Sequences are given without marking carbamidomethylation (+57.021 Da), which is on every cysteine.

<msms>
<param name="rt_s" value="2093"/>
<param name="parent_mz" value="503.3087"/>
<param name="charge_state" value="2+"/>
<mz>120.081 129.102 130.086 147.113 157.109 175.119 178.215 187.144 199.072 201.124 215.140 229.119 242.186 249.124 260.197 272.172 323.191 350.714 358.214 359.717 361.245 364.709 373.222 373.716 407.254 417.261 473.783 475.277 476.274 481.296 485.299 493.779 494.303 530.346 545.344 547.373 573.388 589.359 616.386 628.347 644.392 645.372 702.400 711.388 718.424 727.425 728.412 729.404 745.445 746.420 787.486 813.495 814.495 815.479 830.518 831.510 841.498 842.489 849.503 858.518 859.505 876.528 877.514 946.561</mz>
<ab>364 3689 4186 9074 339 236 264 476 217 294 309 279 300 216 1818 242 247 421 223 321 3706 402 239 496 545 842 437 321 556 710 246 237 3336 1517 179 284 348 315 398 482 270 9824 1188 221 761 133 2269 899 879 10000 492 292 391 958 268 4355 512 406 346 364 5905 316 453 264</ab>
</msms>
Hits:
* RFLIN[Deamidated]TIK: almost certain
PTMs: deamidation on N5
Matched intensity: 82%
Cleavages seen: 6 of 7
Measured neutral mass: 1004.603 Da
Order taken from the database: F2-L3
Peaks accounted for:
147.113: y1
260.197: y2
361.245: y3
476.274: y4
589.359: y5
849.503: y7
417.261: b3
530.346: b4
645.372: b5
323.191: b5++
746.420: b6
373.716: b6++
859.505: b7
129.102: y1-H2O
130.086: y1-NH3
242.186: y2-H2O
628.347: b5-NH3
728.412: b6-H2O
364.709: b6-H2O++
841.498: b7-H2O
718.424: a6
831.510: a7
494.303: p-H2O++
187.144: int TI-CO
201.124: int IN[Deamidated]-CO
215.140: int TI
229.119: int IN[Deamidated]
120.081: F immonium

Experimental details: The sample: run type: standard; material: synthetic tryptic peptide pool. Precursors were fragmented using HCD; instrument: Orbitrap Fusion ETD. No biological sample was used; the peptides were synthesised.